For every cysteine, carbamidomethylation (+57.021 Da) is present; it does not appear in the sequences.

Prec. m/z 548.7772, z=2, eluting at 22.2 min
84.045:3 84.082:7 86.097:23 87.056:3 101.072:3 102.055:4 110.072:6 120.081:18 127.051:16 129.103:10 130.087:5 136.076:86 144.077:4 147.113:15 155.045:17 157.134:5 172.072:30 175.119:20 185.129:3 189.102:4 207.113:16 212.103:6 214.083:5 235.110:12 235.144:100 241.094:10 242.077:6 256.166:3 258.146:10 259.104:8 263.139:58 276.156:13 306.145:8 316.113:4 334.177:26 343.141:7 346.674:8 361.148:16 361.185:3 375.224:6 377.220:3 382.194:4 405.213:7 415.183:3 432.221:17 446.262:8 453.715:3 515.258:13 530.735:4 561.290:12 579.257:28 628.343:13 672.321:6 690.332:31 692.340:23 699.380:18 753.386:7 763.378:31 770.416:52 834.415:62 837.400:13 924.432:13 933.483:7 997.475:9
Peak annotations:
y1 +R	175.12
y3 +AD	361.19
y4 +A	432.22
y5 +M[Oxidation]	579.26
y6 +I	692.34
y6²⁺	346.67
y7 +A	763.38
y7²⁺	382.19
y8 +A	834.42
y9 +Y	997.48
b2 +VY	263.14
b3 +A	334.18
b4 +A	405.21
y5-CH4SO	515.26
y6-CH4SO	628.34
y7-CH4SO	699.38
y8-CH4SO	770.42
y9-CH4SO	933.48
a2	235.14
a4	377.22
AI-CO internal	157.13
AI internal	185.13
YA-CO internal	207.11
YA internal	235.11
AAI internal	256.17
YAA internal	306.15
imm L/I	86.10
imm Y	136.08
Top candidate: VYAAIM[Oxidation]AADR (high, 99%)
Modifications: oxidation on M6
Molecular formula: C47H77N13O15S
Monoisotopic mass: 1095.5383 Da
Precursor mass error: +1.4 ppm
Explained intensity: 66%
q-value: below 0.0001
Likely interfering peptide: GNSFEDAVEK/2 at m/z 548.25, with y1 147.11, b2 172.07, b3 259.10, y2 276.16, y3 375.22, y4 446.26, y5 561.29, y6 690.33, y7 837.40, y8 924.43

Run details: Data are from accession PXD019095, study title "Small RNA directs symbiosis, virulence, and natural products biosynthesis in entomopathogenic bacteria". The analysed material came from Photorhabdus laumondii. Proteins were digested with trypsin. MS used: Q Exactive.